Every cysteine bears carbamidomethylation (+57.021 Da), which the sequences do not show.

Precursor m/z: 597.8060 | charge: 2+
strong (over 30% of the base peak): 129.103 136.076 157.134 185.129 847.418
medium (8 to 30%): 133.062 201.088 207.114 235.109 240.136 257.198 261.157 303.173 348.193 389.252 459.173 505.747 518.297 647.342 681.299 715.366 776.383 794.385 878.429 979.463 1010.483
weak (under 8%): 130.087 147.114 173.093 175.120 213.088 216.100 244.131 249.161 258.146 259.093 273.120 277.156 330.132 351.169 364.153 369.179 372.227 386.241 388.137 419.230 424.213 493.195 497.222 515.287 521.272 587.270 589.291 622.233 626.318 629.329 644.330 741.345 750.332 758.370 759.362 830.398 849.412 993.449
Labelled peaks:
  133.062 y1 +N
  261.157 y2 +K
  389.252 y3 +K
  518.297 y4 +E
  647.342 y5 +E
  776.383 y6 +E
  847.418 y7 +A
  424.213 y7^2
  1010.483 y8 +Y
  505.747 y8^2
  185.129 b2 +AL
  348.193 b3 +Y
  419.230 b4 +A
  244.131 y2-NH3
  372.227 y3-NH3
  629.329 y5-H2O
  758.370 y6-H2O
  759.362 y6-NH3
  830.398 y7-NH3
  993.449 y8-NH3
  157.134 a2
  589.291 p-NH3^2
  173.093 internal-AE-CO
  201.088 internal-AE
  207.114 internal-YA-CO
  235.109 internal-YA
  240.136 internal-EK-H2O
  249.161 internal-LY-CO
  257.198 internal-KK
  258.146 internal-EK
  259.093 internal-EE
  277.156 internal-LY
  330.132 internal-AEE
  364.153 internal-YAE
  386.241 internal-EKK
  388.137 internal-EEE
  459.173 internal-AEEE
  493.195 internal-YAEE
  515.287 internal-EEKK
  136.076 imm Y
Top hit: ALYAEEEKKN
Conf.: 99%
Monoisotopic mass: 1193.5928 Da
Explained intensity: 74%
Bonds covered: 8 of 9
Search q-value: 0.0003
Measured neutral mass: 1193.597 Da
Stretches of unproven order: A1-L2

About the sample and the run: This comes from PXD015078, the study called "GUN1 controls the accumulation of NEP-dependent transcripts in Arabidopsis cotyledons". Species: Arabidopsis thaliana. The sample: strain: Col-0; genotype: wild type; material: seedlings (cotyledons); treatment: none (no lincomycin); time: 6 days after sowing; extract: soluble protein fraction. Protein cleavage by trypsin. The instrument was Q Exactive.